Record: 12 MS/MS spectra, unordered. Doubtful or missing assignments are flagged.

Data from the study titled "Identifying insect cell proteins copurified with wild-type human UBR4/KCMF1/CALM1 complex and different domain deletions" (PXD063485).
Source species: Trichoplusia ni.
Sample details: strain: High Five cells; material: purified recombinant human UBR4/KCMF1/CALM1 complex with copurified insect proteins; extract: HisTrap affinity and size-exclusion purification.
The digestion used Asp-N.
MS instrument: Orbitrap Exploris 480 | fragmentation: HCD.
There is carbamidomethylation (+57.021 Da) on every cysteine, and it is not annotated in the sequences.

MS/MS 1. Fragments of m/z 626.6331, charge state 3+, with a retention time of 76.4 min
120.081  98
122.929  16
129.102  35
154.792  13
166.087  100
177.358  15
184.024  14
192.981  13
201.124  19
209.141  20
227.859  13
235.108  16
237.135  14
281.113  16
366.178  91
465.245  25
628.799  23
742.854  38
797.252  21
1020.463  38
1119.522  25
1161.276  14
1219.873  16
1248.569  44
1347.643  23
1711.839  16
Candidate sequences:
1) DIHVSTADTSRVSDIDF [90%]
Modified residues: none | Cleavages seen: 5 of 16 | Order not shown by the fragments: D1-H3, S5-D14
Ions assigned:
166.087  y1
281.113  y2
366.178  b3
465.245  b4
742.854  b14++
201.124  a2
209.141  internal HV-CO
237.135  internal HV
120.081  immonium F

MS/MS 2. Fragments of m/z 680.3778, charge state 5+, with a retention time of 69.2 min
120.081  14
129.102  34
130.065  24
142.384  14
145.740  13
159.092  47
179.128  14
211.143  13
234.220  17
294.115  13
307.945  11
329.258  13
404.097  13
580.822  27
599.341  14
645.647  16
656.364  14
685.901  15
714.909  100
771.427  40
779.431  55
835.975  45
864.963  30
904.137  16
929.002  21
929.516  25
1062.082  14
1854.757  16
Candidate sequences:
1) DYREKQKVLPIGNWIEPPKRERKANYAV [60%]
Ions assigned:
714.909  y12++
779.431  y13++
835.975  y14++
929.002  y15++
580.822  b9++
685.901  b11++
771.427  b13++
1062.082  y18-H2O++
211.143  internal LP
159.092  immonium W

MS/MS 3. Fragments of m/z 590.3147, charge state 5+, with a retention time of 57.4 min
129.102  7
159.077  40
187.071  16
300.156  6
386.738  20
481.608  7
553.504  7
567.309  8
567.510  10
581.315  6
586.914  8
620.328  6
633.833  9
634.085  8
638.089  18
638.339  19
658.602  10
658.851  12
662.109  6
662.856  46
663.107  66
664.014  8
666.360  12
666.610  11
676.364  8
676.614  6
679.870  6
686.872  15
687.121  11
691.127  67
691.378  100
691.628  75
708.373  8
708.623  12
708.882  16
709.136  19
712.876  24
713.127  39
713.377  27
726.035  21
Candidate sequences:
1) DALVQGLRDRDHENRATIDLQRKEV [60%]
Ions assigned:
386.738  y6++
481.608  y12+++
567.309  y24^5
187.071  b2
300.156  b3
620.328  b11++
726.035  b19+++
159.077  a2
586.914  precursor-NH3^5
567.510  y24^5 M+1

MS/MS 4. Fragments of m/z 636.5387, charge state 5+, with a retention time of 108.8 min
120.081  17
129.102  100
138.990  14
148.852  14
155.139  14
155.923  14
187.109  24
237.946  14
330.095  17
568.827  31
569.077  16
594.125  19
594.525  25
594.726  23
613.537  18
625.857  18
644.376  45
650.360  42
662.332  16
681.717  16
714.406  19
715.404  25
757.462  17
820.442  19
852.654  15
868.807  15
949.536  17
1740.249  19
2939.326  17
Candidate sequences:
1) DPHNLAEMKFVVLEQKYLEHLEAGRVL [60%]
Ions assigned:
644.376  y6
757.462  y7
568.827  y10++
650.360  y11++
714.406  y12++
594.125  y25^5
613.537  y26^5
662.332  internal PHNLAE
120.081  immonium F

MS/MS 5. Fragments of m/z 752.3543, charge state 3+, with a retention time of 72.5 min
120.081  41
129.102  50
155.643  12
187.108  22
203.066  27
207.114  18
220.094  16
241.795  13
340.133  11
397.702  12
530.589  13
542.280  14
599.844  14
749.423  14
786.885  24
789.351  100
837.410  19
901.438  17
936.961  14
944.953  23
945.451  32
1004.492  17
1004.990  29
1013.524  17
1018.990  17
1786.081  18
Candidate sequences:
1) DTGFPRDPRLASMQTQSFNS [90%]
Modified residues: none | Cleavages seen: 6 of 19 | Order not shown by the fragments: D1-D7, P8-Q14, N19-S20
Ions assigned:
220.094  y2
789.351  b7
786.885  b14++
837.410  b15++
901.438  b16++
944.953  b17++
203.066  y2-NH3
120.081  immonium F
945.451  b17++ M+1

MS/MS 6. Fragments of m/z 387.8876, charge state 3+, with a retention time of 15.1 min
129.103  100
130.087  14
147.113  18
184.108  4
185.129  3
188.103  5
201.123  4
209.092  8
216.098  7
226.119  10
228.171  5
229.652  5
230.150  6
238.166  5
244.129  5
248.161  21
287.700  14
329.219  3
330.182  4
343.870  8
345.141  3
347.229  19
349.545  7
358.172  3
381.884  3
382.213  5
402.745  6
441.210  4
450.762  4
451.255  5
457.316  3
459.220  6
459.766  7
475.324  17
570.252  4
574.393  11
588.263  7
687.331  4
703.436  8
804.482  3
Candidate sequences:
1) DKNTEVKVTK [99%]
Modified residues: none | Cleavages seen: 9 of 9 | Order not shown by the fragments: none
Ions assigned:
147.113  y1
248.161  y2
347.229  y3
475.324  y4
238.166  y4++
574.393  y5
287.700  y5++
703.436  y6
804.482  y7
402.745  y7++
459.766  y8++
349.545  y9+++
244.129  b2
358.172  b3
459.220  b4
588.263  b5
687.331  b6
129.103  y1-H2O
130.087  y1-NH3
230.150  y2-H2O
329.219  y3-H2O
457.316  y4-H2O
229.652  y4-NH3++
450.762  y8-H2O++
451.255  y8-NH3++
226.119  b2-H2O
441.210  b4-H2O
570.252  b5-H2O
381.884  precursor-H2O+++
382.213  precursor-NH3+++
188.103  internal NT-CO
201.123  internal VT
216.098  internal NT
228.171  internal VK
345.141  internal NTE

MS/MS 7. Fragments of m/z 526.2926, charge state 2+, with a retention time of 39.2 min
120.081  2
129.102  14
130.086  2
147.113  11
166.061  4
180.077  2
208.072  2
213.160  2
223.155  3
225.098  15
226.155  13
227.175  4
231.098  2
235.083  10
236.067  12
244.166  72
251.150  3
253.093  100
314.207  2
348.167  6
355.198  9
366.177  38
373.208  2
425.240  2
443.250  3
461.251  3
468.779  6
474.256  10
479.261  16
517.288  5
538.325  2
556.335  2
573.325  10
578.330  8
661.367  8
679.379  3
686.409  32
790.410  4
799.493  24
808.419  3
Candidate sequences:
1) DHILVTEPK [99%]
Modified residues: none | Cleavages seen: 8 of 8 | Order not shown by the fragments: none
Ions assigned:
147.113  y1
244.166  y2
373.208  y3
474.256  y4
573.325  y5
686.409  y6
799.493  y7
468.779  y8++
253.093  b2
366.177  b3
479.261  b4
578.330  b5
679.379  b6
808.419  b7
129.102  y1-H2O
130.086  y1-NH3
226.155  y2-H2O
355.198  y3-H2O
235.083  b2-H2O
348.167  b3-H2O
461.251  b4-H2O
661.367  b6-H2O
790.410  b7-H2O
225.098  a2
517.288  precursor-H2O++
213.160  internal LV
223.155  internal HI-CO
227.175  internal IL
231.098  internal TE
251.150  internal HI
314.207  internal LVT
443.250  internal LVTE

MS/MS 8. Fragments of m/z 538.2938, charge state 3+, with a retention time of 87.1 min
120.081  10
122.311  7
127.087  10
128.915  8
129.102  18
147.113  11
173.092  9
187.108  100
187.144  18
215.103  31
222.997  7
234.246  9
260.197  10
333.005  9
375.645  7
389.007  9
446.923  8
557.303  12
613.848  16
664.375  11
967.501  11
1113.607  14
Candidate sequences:
1) DVATIGFGEHLNVLK [99%]
Modified residues: none | Cleavages seen: 6 of 14 | Order not shown by the fragments: D1-V2, G6-V13
Ions assigned:
147.113  y1
260.197  y2
1113.607  y10
613.848  y11++
664.375  y12++
215.103  b2
129.102  y1-H2O
187.108  a2
173.092  internal AT
120.081  immonium F

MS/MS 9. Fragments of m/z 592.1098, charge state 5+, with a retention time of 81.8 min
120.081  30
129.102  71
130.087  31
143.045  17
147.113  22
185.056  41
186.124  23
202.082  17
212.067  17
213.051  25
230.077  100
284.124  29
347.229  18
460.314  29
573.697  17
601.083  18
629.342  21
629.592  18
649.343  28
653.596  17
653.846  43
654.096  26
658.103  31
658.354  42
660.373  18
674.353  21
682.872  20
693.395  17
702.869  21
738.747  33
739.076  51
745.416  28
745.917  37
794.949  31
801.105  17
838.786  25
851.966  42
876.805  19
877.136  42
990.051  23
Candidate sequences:
1) DNVNNWHVFKNVCERTQNKLLSLK [90%]
Modified residues: only the fixed ones | Cleavages seen: 10 of 23 | Order not shown by the fragments: D1-N2, N5-W6, H7-K10, C13-L20, S22-L23
Ions assigned:
147.113  y1
347.229  y3
460.314  y4
745.416  y12++
794.949  y13++
851.966  y14++
738.747  y18+++
838.786  y20+++
876.805  y21+++
230.077  b2
129.102  y1-H2O
130.087  y1-NH3
212.067  b2-H2O
213.051  b2-NH3
202.082  a2
120.081  immonium F
739.076  y18+++ M+1
745.917  y12++ M+1
877.136  y21+++ M+1

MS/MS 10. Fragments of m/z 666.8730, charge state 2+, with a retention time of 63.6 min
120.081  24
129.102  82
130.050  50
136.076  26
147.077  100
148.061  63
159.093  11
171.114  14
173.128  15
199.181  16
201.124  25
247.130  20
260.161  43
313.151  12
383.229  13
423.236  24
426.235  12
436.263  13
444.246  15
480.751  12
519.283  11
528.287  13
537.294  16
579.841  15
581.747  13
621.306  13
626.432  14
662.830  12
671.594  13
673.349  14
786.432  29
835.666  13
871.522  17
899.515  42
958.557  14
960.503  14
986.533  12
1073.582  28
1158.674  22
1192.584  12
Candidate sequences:
1) DRCKILISSLQ [90%]
Modified residues: only the fixed ones | Cleavages seen: 5 of 10 | Order not shown by the fragments: D1-I5
Ions assigned:
147.077  y1
260.161  y2
673.349  b5
786.432  b6
899.515  b7
1073.582  b9
537.294  b9++
130.050  y1-NH3
528.287  b9-H2O++
871.522  a7

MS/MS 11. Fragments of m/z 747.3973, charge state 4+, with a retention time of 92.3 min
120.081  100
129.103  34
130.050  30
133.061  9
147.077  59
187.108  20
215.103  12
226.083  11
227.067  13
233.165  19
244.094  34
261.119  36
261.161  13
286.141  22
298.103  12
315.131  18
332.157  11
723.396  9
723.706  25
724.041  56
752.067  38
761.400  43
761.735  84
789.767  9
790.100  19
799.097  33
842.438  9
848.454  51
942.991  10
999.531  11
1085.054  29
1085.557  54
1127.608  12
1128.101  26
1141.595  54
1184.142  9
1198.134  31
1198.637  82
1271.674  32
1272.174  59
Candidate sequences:
1) DVALKHWVKKYGWRDDGNLIFIANQ [90%]
Modified residues: none | Cleavages seen: 10 of 24 | Order not shown by the fragments: D1-V2, L4-D16, G17-N18
Ions assigned:
147.077  y1
261.119  y2
332.157  y3
215.103  b2
286.141  b3
999.531  b16++
1085.054  b18++
723.706  b18+++
1141.595  b19++
761.400  b19+++
1198.134  b20++
799.097  b20+++
1271.674  b21++
130.050  y1-NH3
244.094  y2-NH3
315.131  y3-NH3
187.108  a2
233.165  internal IF-CO
261.161  internal IF
120.081  immonium F
724.041  b18+++ M+1
761.735  b19+++ M+1
1085.557  b18++ M+1
1198.637  b20++ M+1
1272.174  b21++ M+1

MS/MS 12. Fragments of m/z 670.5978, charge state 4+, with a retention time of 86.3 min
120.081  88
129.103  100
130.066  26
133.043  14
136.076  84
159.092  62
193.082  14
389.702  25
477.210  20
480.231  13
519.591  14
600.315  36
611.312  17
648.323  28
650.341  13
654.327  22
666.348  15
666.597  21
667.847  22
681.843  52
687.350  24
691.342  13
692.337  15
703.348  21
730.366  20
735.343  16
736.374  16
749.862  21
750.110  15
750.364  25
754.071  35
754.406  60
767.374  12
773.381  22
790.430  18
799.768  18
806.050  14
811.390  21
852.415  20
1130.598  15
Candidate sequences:
1) DRAHVAQLCEKAGLLQRALEHYT [90%]
Modified residues: only the fixed ones | Cleavages seen: 6 of 22 | Order not shown by the fragments: D1-H4, V5-A6, L8-L14, L15-E20, Y22-T23
Ions assigned:
1130.598  y9
480.231  b4
650.341  b6
389.702  b7++
754.071  b20+++
799.768  b21+++
666.348  precursor-NH3++++
133.043  immonium C(cam)
136.076  immonium Y
666.597  precursor-NH3++++ M+1
754.406  b20+++ M+1